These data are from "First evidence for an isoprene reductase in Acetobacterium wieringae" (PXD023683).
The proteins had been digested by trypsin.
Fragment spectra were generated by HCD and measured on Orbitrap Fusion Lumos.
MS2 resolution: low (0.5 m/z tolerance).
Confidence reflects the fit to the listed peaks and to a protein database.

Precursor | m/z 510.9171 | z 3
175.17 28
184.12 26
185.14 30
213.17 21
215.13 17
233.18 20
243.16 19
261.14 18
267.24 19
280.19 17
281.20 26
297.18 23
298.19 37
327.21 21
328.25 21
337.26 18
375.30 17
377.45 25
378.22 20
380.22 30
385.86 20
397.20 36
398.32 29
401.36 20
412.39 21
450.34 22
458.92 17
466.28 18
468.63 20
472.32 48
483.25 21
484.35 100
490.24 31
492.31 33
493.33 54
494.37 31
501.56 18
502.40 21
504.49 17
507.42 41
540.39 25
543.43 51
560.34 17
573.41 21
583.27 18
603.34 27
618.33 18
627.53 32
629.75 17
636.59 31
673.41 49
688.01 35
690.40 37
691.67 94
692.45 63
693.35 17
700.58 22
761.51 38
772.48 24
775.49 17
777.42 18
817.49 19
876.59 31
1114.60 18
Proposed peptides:
#1 MQEEHDAFAAILR 99%
Monoisotopic mass: 1529.7297 Da; Error: -0.1 ppm; Explained intensity: 24%; Cleavages seen: 10 of 12; Measured neutral mass: 1529.729 Da; Stretches of unproven order: none
Peak assignments:
175.17 28 y1
184.12 26 n/a
185.14 30 n/a
213.17 21 n/a
215.13 17 n/a
233.18 20 n/a
243.16 19 b2-NH3
261.14 18 n/a
267.24 19 n/a
280.19 17 n/a
281.20 26 n/a
297.18 23 n/a
298.19 37 n/a
327.21 21 n/a
328.25 21 b5²⁺
337.26 18 n/a
375.30 17 n/a
377.45 25 n/a
378.22 20 n/a
380.22 30 n/a
385.86 20 b6²⁺
397.20 36 n/a
398.32 29 n/a
401.36 20 y3
412.39 21 b7-H2O²⁺
450.34 22 n/a
458.92 17 n/a
466.28 18 n/a
468.63 20 n/a
472.32 48 y4
483.25 21 n/a
484.35 100 n/a
490.24 31 n/a
492.31 33 n/a
493.33 54 n/a
494.37 31 n/a
501.56 18 n/a
502.40 21 n/a
504.49 17 n/a
507.42 41 y9²⁺
540.39 25 n/a
543.43 51 y5
560.34 17 n/a
573.41 21 n/a
583.27 18 n/a
603.34 27 n/a
618.33 18 n/a
627.53 32 n/a
629.75 17 n/a
636.59 31 y11²⁺
673.41 49 n/a
688.01 35 n/a
690.40 37 y6
691.67 94 n/a
692.45 63 n/a
693.35 17 n/a
700.58 22 y12²⁺
761.51 38 y7
772.48 24 n/a
775.49 17 n/a
777.42 18 n/a
817.49 19 n/a
876.59 31 y8
1114.60 18 n/a